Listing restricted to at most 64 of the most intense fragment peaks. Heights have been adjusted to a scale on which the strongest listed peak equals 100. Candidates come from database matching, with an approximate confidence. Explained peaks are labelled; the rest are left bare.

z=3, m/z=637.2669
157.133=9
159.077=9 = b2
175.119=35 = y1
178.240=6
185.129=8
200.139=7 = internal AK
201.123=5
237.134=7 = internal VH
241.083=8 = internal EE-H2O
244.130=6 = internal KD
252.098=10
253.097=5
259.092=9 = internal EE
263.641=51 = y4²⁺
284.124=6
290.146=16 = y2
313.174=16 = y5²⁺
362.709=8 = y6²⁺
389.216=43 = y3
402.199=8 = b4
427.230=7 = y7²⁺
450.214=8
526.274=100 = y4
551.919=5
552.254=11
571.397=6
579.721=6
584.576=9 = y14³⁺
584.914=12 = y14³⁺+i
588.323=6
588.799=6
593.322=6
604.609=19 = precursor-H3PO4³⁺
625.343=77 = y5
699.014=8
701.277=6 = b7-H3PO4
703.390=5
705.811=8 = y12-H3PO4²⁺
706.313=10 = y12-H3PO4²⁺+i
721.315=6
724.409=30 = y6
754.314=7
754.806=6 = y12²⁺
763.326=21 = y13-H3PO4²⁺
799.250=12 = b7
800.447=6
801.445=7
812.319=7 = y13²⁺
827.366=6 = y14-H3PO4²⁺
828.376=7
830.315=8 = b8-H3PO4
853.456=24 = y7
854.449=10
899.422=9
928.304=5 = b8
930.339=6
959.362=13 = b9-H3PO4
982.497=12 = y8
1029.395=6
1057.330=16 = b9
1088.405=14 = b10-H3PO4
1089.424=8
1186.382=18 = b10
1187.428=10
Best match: SAKDS[Phospho]DDEEEVVHVDR - 0.99
Modifications: phosphorylation on S5
Calculated mass: 1908.7738 Da
Precursor mass error: +2.6 ppm
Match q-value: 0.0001
Measured neutral mass: 1908.779 Da

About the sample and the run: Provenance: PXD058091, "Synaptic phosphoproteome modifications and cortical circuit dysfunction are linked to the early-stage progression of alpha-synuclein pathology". This one is from Mus musculus. Recorded for this sample: strain: C57; material: sensorimotor cortex homogenate; treatment: monomeric alpha-synuclein (control); time: 3 months post-injection; extract: phosphopeptide enrichment (PolyMAC). Cleavage enzyme: trypsin. Fragmentation: HCD; instrument: Orbitrap Fusion Lumos.